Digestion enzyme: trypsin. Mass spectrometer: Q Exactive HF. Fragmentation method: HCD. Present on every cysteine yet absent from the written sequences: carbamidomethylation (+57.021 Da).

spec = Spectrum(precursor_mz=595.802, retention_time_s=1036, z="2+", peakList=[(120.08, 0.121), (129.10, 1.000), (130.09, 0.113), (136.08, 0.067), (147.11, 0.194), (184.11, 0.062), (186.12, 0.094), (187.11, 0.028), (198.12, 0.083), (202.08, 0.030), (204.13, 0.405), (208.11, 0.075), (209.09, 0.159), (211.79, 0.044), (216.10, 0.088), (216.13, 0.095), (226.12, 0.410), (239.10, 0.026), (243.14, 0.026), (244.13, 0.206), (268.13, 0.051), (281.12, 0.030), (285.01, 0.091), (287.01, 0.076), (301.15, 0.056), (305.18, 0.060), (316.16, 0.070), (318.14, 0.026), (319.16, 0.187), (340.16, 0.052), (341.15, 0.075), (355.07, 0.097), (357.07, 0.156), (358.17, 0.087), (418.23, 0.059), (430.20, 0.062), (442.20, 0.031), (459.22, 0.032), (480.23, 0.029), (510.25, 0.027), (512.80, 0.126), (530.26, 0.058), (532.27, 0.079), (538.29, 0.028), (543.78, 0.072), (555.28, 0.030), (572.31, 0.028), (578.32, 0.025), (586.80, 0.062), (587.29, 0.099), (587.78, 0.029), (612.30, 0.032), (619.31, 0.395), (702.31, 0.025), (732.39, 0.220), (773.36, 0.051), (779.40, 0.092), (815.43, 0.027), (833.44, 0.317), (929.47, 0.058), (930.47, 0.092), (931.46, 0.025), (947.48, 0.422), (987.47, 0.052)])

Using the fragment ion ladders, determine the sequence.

Since the precursor at m/z 595.802 has charge 2+, its neutral mass is 1189.589 Da.

Series: y; read from: C-terminus; start: water plus a proton (19.018):
y1 147.11: +128.09 = K
y2 204.13: +57.02 = G
y3 319.16: +115.03 = D
y4 418.23: +99.07 = V
y5 532.27: +114.04 = N
y6 619.31: +87.04 = S
y7 732.39: +113.08 = L/I
y8 833.44: +101.05 = T
y9 947.48: +114.04 = N
The whole peptide (MH+) lies 243.12 above the last y ion, matching a gap, perhaps D + K, or G + W, or R + S

b series, reading in from the N-terminus, initial value a proton (1.007):
b2 244.13: +243.12 = a gap, perhaps D + K, or R + S
b3 358.17: +114.04 = N
b4 459.22: +101.05 = T
b5 572.31: +113.09 = L/I
b ion 987.47: +415.16 = a gap that this step does not resolve
Going from the last b ion to the whole peptide (MH+ minus water): 185.12 = a gap, perhaps G + K

Reading, N- to C-terminus: [gap 243.12]NTLSNVDGK (unresolved stretches are given as masses). I and L are not distinguished.

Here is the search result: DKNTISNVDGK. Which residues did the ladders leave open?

DK accounts for the 243.12 gap (calc. 243.122).
The whole peptide comes to 1189.594 Da, against 1189.589 measured.

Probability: 99%
Labelled peaks: 129.10 = y1-18, 947.48 = y9, 226.12 = b2-18, 204.13 = y2, 619.31 = y6, 833.44 = y8, 732.39 = y7, 244.13 = b2, 147.11 = y1, 319.16 = y3, 130.09 = y1-17, 587.29 = precursor-17^2, 216.13 = a2, 186.12 = y2-18, 216.10 = int. NT, 358.17 = b3, 532.27 = y5, 341.15 = b3-17, 586.80 = precursor-18^2, 418.23 = y4, 929.47 = y9-18, 301.15 = y3-18, 340.16 = b3-18, 987.47 = b9, 459.22 = b4, 442.20 = b4-17, 555.28 = b5-17, 202.08 = int. SN, 572.31 = b5, 538.29 = y10^2, 187.11 = y2-17, 815.43 = y8-18, 243.14 = int. KN